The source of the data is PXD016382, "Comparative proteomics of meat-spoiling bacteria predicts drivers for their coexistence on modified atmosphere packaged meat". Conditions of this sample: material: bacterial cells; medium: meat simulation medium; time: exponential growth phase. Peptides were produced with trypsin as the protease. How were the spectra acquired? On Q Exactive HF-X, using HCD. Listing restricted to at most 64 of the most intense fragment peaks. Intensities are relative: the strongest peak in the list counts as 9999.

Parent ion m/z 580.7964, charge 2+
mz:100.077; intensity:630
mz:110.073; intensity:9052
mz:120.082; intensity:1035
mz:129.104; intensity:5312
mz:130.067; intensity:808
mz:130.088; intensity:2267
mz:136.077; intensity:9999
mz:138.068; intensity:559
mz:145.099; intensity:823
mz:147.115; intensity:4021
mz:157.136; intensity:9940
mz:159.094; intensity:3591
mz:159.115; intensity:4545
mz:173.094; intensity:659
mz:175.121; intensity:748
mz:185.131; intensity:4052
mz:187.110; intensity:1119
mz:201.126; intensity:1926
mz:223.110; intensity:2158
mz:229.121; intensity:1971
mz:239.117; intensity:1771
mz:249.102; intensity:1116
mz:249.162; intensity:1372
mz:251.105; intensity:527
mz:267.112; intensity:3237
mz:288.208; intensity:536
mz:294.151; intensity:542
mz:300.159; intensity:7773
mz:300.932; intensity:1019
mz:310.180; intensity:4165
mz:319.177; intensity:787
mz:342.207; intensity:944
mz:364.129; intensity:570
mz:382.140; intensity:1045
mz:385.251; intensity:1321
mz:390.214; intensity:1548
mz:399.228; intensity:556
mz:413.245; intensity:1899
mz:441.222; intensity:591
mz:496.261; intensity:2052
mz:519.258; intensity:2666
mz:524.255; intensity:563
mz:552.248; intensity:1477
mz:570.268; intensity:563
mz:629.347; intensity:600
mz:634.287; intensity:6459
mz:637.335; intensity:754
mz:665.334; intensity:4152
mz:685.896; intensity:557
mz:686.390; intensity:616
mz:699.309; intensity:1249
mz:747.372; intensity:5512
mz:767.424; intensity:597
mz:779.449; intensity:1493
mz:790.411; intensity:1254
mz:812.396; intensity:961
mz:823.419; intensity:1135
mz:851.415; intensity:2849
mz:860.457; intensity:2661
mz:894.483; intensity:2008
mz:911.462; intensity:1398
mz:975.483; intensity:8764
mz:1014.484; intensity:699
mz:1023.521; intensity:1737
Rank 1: HEN(deam)GLLWYK (0.99)
Elemental formula: C55H77N13O15 | Calculated monoisotopic mass: 1159.5662 Da | Error: +10.4 ppm | Cleavages seen: 7 of 8 | Observed mass: 1159.578 Da | Residues whose order the peaks leave open: G4-L5
Peak identities:
mz:100.077; intensity:630; ann:unknown
mz:110.073; intensity:9052; ann:immonium H
mz:120.082; intensity:1035; ann:unknown
mz:129.104; intensity:5312; ann:y1-H2O
mz:130.067; intensity:808; ann:unknown
mz:130.088; intensity:2267; ann:y1-NH3
mz:136.077; intensity:9999; ann:immonium Y
mz:138.068; intensity:559; ann:unknown
mz:145.099; intensity:823; ann:unknown
mz:147.115; intensity:4021; ann:y1
mz:157.136; intensity:9940; ann:unknown
mz:159.094; intensity:3591; ann:immonium W
mz:159.115; intensity:4545; ann:unknown
mz:173.094; intensity:659; ann:unknown
mz:175.121; intensity:748; ann:unknown
mz:185.131; intensity:4052; ann:unknown
mz:187.110; intensity:1119; ann:unknown
mz:201.126; intensity:1926; ann:unknown
mz:223.110; intensity:2158; ann:unknown
mz:229.121; intensity:1971; ann:unknown
mz:239.117; intensity:1771; ann:a2
mz:249.102; intensity:1116; ann:b2-H2O
mz:249.162; intensity:1372; ann:unknown
mz:251.105; intensity:527; ann:unknown
mz:267.112; intensity:3237; ann:b2
mz:288.208; intensity:536; ann:unknown
mz:294.151; intensity:542; ann:unknown
mz:300.159; intensity:7773; ann:unknown
mz:300.932; intensity:1019; ann:unknown
mz:310.180; intensity:4165; ann:y2
mz:319.177; intensity:787; ann:unknown
mz:342.207; intensity:944; ann:unknown
mz:364.129; intensity:570; ann:b3-H2O
mz:382.140; intensity:1045; ann:b3
mz:385.251; intensity:1321; ann:unknown
mz:390.214; intensity:1548; ann:unknown
mz:399.228; intensity:556; ann:internal N(deam)GLL
mz:413.245; intensity:1899; ann:unknown
mz:441.222; intensity:591; ann:unknown
mz:496.261; intensity:2052; ann:y3
mz:519.258; intensity:2666; ann:unknown
mz:524.255; intensity:563; ann:a5
mz:552.248; intensity:1477; ann:b5
mz:570.268; intensity:563; ann:unknown
mz:629.347; intensity:600; ann:unknown
mz:634.287; intensity:6459; ann:unknown
mz:637.335; intensity:754; ann:a6
mz:665.334; intensity:4152; ann:b6
mz:685.896; intensity:557; ann:unknown
mz:686.390; intensity:616; ann:unknown
mz:699.309; intensity:1249; ann:unknown
mz:747.372; intensity:5512; ann:unknown
mz:767.424; intensity:597; ann:unknown
mz:779.449; intensity:1493; ann:y6
mz:790.411; intensity:1254; ann:unknown
mz:812.396; intensity:961; ann:unknown
mz:823.419; intensity:1135; ann:a7
mz:851.415; intensity:2849; ann:b7
mz:860.457; intensity:2661; ann:unknown
mz:894.483; intensity:2008; ann:y7
mz:911.462; intensity:1398; ann:unknown
mz:975.483; intensity:8764; ann:unknown
mz:1014.484; intensity:699; ann:b8
mz:1023.521; intensity:1737; ann:y8